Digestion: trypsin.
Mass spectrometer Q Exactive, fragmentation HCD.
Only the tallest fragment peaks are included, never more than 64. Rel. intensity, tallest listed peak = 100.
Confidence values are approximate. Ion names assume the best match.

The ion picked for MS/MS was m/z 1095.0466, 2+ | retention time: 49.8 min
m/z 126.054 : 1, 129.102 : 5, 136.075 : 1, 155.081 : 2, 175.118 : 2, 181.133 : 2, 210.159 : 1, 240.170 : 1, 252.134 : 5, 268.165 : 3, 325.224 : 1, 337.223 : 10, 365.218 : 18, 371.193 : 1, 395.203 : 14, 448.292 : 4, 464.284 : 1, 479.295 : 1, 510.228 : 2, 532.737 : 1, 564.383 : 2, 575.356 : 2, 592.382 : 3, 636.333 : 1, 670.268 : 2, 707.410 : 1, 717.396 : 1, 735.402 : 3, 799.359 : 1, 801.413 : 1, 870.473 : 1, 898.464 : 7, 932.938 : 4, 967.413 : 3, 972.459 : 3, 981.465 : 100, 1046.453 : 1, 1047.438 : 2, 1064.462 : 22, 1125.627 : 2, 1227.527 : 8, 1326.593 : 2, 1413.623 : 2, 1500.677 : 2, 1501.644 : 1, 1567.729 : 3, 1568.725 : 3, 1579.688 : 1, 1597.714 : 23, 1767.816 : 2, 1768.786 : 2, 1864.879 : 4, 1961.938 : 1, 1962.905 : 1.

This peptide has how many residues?
21 amino acid residues.

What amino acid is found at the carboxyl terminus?
Arginine, R.

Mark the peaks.
175.118 = y1 +R; 395.203 = y3 +YG; 510.228 = y4 +D; 967.413 = y9; 1064.462 = y10 +P; 532.737 = y10^2+; 1227.527 = y11 +Y; 1326.593 = y12 +V; 1413.623 = y13 +S; 1500.677 = y14 +S; 1597.714 = y15 +P; 799.359 = y15^2+; 1767.816 = y17 +GL; 1864.879 = y18 +P; 932.938 = y18^2+; 1961.938 = y19 +P; 981.465 = y19^2+; 325.224 = b3 +KVP; 479.295 = b5 +PG; 592.382 = b6 +L; 1125.627 = b11; 1046.453 = y10-H2O; 1047.438 = y10-NH3; 1579.688 = y15-H2O; 972.459 = y19-H2O^2+; 210.159 = b2-H2O; 575.356 = b6-NH3; 564.383 = a6; 155.081 = internal-PG; 252.134 = internal-PPG; 268.165 = internal-PGL; 365.218 = internal-PPGL; 371.193 = internal-PSSV; 136.075 = Imm-Y

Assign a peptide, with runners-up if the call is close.
KVPPGLPSSVYPPSSGEDYGR
Match confidence: secure, 99%
Next best: none found

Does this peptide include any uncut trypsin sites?
1; cleavage was missed after K1.

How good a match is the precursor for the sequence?
The deviation from the calculated m/z of 1095.0473 is -0.6 ppm.

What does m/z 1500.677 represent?
m/z 1500.677 is y14: the last 14 residues (SSVYPPSSGEDYGR), charge 1+.

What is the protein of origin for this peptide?
Transcription factor E2-alpha (TCF3, P15923), residues 175 to 195.